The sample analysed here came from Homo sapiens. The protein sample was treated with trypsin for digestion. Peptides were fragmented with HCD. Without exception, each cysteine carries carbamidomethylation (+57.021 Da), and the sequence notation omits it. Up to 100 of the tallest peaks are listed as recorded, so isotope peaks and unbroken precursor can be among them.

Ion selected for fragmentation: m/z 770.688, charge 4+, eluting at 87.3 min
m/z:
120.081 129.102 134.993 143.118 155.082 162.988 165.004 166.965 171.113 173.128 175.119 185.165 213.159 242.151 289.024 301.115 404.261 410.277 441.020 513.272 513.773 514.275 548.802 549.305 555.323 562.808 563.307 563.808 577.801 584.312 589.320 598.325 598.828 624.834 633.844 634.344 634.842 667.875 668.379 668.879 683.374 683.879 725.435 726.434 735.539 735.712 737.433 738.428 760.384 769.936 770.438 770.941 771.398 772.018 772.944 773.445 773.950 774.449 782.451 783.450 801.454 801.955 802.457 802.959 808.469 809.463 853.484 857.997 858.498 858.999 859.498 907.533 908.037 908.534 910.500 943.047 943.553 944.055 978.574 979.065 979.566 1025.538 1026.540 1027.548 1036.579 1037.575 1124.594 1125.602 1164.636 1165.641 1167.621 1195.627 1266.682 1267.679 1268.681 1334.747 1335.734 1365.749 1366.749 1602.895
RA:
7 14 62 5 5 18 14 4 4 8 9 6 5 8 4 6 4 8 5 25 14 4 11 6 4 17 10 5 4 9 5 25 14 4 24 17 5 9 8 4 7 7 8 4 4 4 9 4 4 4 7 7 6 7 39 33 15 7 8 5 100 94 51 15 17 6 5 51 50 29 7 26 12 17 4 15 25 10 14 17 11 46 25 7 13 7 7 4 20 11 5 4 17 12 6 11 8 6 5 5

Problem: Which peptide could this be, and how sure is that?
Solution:
- VLRADGLGAGDVAAVLGPLGLQEVASFVTKR 0.99

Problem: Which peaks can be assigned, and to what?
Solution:
| m/z | ion |
|---|---|
| 120.08 | imm F |
| 143.12 | GL-CO internal |
| 155.08 | GP internal |
| 171.11 | GL internal |
| 175.12 | y1 |
| 185.17 | a2 |
| 213.16 | b2 |
| 242.15 | LQ internal |
| 301.12 | GAGD internal |
| 404.26 | y3 |
| 513.27 | b11(2+) |
| 513.77 | b11(2+) isotope |
| 514.28 | b11(2+) 2nd isotope |
| 555.32 | b5 |
| 562.81 | b12(2+) |
| 563.31 | b12(2+) isotope |
| 563.81 | b12(2+) 2nd isotope |
| 589.32 | b13-H2O(2+) |
| 598.33 | b13(2+) |
| 598.83 | b13(2+) isotope |
| 624.83 | b14-H2O(2+) |
| 633.84 | b14(2+) |
| 634.34 | b14(2+) isotope |
| 634.84 | b14(2+) 2nd isotope |
| 667.88 | y12(2+) |
| 668.38 | y12(2+) isotope |
| 668.88 | y12(2+) 2nd isotope |
| 683.37 | b15(2+) |
| 683.88 | b15(2+) isotope |
| 725.44 | b7 |
| 726.43 | b7 isotope |
| 737.43 | y6 |
| 772.94 | y14(2+) |
| 773.45 | y14(2+) isotope |
| 773.95 | y14(2+) 2nd isotope |
| 774.45 | y14(2+) 3rd isotope |
| 782.45 | b8 |
| 783.45 | b8 isotope |
| 801.45 | y15(2+) |
| 801.96 | y15(2+) isotope |
| 802.46 | y15(2+) 2nd isotope |
| 802.96 | y15(2+) 3rd isotope |
| 808.47 | y7 |
| 853.48 | b9 |
| 858.00 | y16(2+) |
| 858.50 | y16(2+) isotope |
| 859.00 | y16(2+) 2nd isotope |
| 859.50 | y16(2+) 3rd isotope |
| 907.53 | y8 |
| 908.53 | y8 isotope |
| 910.50 | b10 |
| 943.05 | y18(2+) |
| 943.55 | y18(2+) isotope |
| 944.06 | y18(2+) 2nd isotope |
| 978.57 | y19(2+) |
| 1025.54 | b11 |
| 1026.54 | b11 isotope |
| 1027.55 | b11 2nd isotope |
| 1036.58 | y9 |
| 1037.58 | y9 isotope |
| 1124.59 | b12 |
| 1125.60 | b12 isotope |
| 1164.64 | y10 |
| 1165.64 | y10 isotope |
| 1266.68 | b14 |
| 1267.68 | b14 isotope |
| 1268.68 | b14 2nd isotope |
| 1334.75 | y12 |
| 1365.75 | b15 |
| 1366.75 | b15 isotope |

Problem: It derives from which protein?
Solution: Thiamine-triphosphatase (THTPA, Q9BU02), residues 95 to 125.

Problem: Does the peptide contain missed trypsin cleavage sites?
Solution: 2; cleavage was missed after R3 and K30.

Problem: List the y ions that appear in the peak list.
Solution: y1, y3, y6, y7, y8, y9, y10, y12, y14, y15, y16, y18 and y19.

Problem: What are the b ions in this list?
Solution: b2, b5, b7, b8, b9, b10, b11, b12, b13, b14 and b15.